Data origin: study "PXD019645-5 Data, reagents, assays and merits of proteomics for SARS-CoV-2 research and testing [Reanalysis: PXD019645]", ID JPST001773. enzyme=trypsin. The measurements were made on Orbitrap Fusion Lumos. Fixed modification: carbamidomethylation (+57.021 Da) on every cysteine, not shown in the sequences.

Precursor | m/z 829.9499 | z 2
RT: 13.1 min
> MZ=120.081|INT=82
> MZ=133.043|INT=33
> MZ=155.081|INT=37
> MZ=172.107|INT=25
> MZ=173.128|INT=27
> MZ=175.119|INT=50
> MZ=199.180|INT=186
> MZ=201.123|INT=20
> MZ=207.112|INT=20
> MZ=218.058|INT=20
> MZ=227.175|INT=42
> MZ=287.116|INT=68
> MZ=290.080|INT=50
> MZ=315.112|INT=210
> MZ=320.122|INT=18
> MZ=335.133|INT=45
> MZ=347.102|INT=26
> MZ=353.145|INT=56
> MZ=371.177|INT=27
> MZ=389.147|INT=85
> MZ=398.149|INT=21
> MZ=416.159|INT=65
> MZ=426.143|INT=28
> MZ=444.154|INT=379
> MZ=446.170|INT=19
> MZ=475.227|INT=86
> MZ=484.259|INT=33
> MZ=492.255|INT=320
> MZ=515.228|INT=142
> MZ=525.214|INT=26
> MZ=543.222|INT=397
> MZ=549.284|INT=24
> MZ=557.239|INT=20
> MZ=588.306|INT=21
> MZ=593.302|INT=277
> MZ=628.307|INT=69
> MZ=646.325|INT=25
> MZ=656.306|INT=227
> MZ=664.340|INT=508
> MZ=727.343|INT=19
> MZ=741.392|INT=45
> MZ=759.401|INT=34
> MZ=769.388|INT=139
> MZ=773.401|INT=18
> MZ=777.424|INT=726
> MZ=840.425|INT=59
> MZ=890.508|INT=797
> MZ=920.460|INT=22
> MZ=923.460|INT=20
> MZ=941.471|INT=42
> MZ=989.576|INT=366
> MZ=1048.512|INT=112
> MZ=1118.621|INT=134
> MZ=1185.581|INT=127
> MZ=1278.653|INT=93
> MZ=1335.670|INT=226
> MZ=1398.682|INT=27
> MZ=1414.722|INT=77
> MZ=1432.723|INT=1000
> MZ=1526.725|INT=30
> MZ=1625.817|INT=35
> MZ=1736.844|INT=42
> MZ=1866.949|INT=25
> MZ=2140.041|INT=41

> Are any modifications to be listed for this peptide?
None to report.

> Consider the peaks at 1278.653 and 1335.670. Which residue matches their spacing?
The distance between the peaks is 57.017, which fits the residue mass of glycine (G), 57.021.

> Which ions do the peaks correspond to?
175.12: y1 +R; 492.26: y4 +PYG; 593.30: y5 +T; 664.34: y6 +A; 777.42: y7 +L; 890.51: y8 +I; 989.58: y9 +V; 1118.62: y10 +E; 1278.65: y11 +C; 1335.67: y12 +G; 1432.72: y13 +P; 773.40: y14^2+ +I; 227.18: b2 +LI; 769.39: b7; 475.23: y4-17; 646.33: y6-18; 1414.72: y13-18; 199.18: a2; 741.39: a7; 155.08: PG internal; 218.06: GC internal; 290.08: CE internal; 315.11: PGC internal; 347.10: GCE internal; 389.15: CEV internal; 444.15: PGCE internal; 446.17: GCEV internal; 543.22: PGCEV internal; 656.31: PGCEVI internal; 133.04: Imm-C(cam)

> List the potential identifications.
1. LIPGCEVILATPYGR | 0.99

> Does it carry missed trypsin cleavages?
No site was missed.